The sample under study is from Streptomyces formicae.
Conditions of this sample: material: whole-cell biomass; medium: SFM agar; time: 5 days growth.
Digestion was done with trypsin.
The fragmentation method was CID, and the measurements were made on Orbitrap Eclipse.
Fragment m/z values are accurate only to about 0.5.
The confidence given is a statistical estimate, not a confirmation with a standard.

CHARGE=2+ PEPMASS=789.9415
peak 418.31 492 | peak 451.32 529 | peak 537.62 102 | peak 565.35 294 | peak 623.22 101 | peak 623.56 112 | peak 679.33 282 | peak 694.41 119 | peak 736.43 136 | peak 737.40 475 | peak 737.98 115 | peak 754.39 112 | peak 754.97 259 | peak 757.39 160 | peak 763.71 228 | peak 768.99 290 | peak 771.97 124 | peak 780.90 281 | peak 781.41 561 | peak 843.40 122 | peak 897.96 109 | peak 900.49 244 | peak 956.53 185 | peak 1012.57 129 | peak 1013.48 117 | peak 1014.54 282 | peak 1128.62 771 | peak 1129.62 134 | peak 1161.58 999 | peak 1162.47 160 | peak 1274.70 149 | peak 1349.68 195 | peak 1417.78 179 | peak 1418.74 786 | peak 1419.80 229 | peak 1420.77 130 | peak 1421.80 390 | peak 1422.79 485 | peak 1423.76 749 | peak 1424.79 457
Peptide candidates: {"(tmtpro)-IFNGGYGDK(tmtpro)": 0.99}
Mods: a TMTpro tag on the N-terminus and a TMTpro tag on K9
Molecular formula: C60[13C]14H113N13[15N]4O20
Theoretical neutral mass: 1577.8699 Da
Precursor error: -0.9 ppm
Share of listed intensity explained: 45%
Backbone bonds with an ion: 6 of 8
From protein: Sugar ABC transporter sugar-binding protein (KY5_6173, A0A291QHK6)
Location: 65-73
Observed mass: 1577.868 Da
Cleavage: one end was not made by the enzyme
Residues the ladder does not order: G5-Y6, G7-D8
Assignments: 418.31: b1, 451.32: y1, 565.35: b2, 623.56: y3, 679.33: b3, 736.43: b4, 781.41: parent-H2O++, 843.40: y5, 900.49: y6, 956.53: b6, 1014.54: y7, 1128.62: b8, 1129.62: b8 iso1, 1161.58: y8, 1162.47: y8 iso1